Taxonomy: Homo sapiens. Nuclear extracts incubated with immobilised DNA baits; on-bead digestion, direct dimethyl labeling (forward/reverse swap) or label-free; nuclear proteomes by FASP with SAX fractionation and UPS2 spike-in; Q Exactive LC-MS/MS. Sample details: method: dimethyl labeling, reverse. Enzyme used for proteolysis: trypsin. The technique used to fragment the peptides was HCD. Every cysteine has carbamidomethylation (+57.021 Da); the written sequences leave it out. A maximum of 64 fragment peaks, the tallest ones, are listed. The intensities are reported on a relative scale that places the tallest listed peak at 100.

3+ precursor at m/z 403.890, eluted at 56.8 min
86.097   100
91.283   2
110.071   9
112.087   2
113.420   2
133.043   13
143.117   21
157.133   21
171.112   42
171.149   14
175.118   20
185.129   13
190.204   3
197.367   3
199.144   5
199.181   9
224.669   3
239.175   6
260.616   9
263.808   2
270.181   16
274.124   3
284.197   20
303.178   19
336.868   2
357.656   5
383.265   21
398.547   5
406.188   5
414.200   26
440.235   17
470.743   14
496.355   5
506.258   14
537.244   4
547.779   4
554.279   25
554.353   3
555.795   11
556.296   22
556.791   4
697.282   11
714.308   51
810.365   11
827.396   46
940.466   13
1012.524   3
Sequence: VVAILCNHQR
Assignment confidence: 99%
Alternative assignments: n/a
PTMs: only the fixed ones | Cleavages seen: 9 of 9 | Organism: Homo sapiens
Peak labels:
- 86.097: imm. L/I
- 110.071: imm. H
- 112.087: imm. R-NH3
- 133.043: imm. C(cam)
- 143.117: internal VA-CO
- 157.133: internal AI-CO
- 171.112: internal VA
- 171.149: a2
- 175.118: y1
- 185.129: internal AI
- 199.144: b2
- 270.181: b3
- 274.124: internal LC
- 284.197: internal VAI
- 303.178: y2
- 357.656: y5++
- 383.265: b4
- 414.200: y6++
- 440.235: y3
- 470.743: y7++
- 496.355: b5
- 506.258: y8++
- 554.279: y4
- 555.795: y9++
- 697.282: y5-NH3
- 714.308: y5
- 810.365: y6-NH3
- 827.396: y6
- 940.466: y7